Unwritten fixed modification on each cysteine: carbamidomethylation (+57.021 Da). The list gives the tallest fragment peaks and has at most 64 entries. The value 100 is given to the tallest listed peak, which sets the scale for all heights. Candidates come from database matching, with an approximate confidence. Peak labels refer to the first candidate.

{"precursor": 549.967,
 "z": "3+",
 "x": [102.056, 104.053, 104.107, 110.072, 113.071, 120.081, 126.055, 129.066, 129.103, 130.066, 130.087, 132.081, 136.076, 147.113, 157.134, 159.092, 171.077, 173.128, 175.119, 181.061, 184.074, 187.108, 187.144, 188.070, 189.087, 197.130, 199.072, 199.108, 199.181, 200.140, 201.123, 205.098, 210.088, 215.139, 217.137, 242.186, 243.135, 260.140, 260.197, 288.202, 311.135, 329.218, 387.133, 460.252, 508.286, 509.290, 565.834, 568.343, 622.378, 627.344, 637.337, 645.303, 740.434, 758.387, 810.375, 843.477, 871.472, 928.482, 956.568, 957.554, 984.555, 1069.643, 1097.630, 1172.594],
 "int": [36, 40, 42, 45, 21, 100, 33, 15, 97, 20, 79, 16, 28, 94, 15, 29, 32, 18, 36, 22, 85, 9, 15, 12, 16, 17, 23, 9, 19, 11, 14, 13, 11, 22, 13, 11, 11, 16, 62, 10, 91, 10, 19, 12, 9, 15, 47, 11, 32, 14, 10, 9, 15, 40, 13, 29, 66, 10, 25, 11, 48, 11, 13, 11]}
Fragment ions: 147.11 is y1+, 260.20 is y2+, 187.14 is y3++, 509.29 is y8++, 565.83 is y9++, 622.38 is y10++, 129.10 is y1-H2O+, 130.09 is y1-NH3+, 242.19 is y2-H2O+, 199.07 is b2-H2O+, 387.13 is b4-H2O+, 102.06 is a1+, 189.09 is a2+, 104.05 is imm(M)
Matches: {"ESGMIIERVEMILK": 0.90}
Chemical formula: C71H126N18O22S2 | Backbone bonds with an ion: 6 of 13 | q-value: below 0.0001 | Protein: T-complex protein 1 subunit alpha (NCU04448, Q7RWB8) | Position in protein: 275-288 | Protein's organism: Neurospora crassa | Neutral mass: 1646.879 Da

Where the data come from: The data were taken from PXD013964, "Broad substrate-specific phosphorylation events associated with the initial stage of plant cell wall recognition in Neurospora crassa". The specimen is from Neurospora crassa. The protease used was trypsin. The measurements were made on Q Exactive.